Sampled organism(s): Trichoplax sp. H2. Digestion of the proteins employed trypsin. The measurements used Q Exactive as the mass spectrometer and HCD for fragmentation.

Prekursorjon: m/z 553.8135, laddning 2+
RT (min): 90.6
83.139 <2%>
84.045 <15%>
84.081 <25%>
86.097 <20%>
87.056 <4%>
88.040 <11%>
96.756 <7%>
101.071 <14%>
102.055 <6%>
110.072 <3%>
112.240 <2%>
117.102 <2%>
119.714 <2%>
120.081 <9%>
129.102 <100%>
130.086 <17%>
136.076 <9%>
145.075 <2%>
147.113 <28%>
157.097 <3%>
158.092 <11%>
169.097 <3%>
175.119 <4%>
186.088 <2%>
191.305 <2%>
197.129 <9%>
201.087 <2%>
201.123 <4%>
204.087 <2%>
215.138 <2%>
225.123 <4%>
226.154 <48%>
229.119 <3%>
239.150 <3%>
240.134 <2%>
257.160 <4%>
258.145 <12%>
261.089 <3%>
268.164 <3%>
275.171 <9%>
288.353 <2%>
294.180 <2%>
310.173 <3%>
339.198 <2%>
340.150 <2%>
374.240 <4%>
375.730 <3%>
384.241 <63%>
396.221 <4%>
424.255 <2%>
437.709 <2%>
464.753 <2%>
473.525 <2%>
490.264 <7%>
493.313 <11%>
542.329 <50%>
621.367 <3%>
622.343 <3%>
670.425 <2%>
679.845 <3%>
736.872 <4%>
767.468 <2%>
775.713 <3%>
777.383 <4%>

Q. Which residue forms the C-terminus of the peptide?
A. K = lysine.

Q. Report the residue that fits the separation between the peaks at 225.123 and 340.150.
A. Gap 115.027: aspartate (D), residue mass 115.027.

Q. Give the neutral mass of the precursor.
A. In daltons, 1105.612, from (m/z − 1.00728) × 2.

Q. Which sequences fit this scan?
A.
- [-17.0265]-QIDPKPAVQK	0.99

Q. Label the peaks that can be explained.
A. a1 (84.05), Imm-K-NH3 (84.08), Imm-L/I (86.10), Imm-D (88.04), Imm-Q (101.07), y1-H2O (129.10), y1-NH3 (130.09), y1 (147.11), internal-PA (169.10), a2 (197.13), internal-ID-CO (201.12), b2 (225.12), internal-PK (226.15), internal-ID (229.12), y2-H2O (257.16), y2-NH3 (258.15), internal-PAV (268.16), y2 (275.17), b3 (340.15), y3 (374.24), y7-NH3²⁺ (375.73), y7²⁺ (384.24), internal-PAVQ (396.22), internal-PKPAV (493.31), y5 (542.33), internal-PKPAVQ (621.37), y6 (670.43)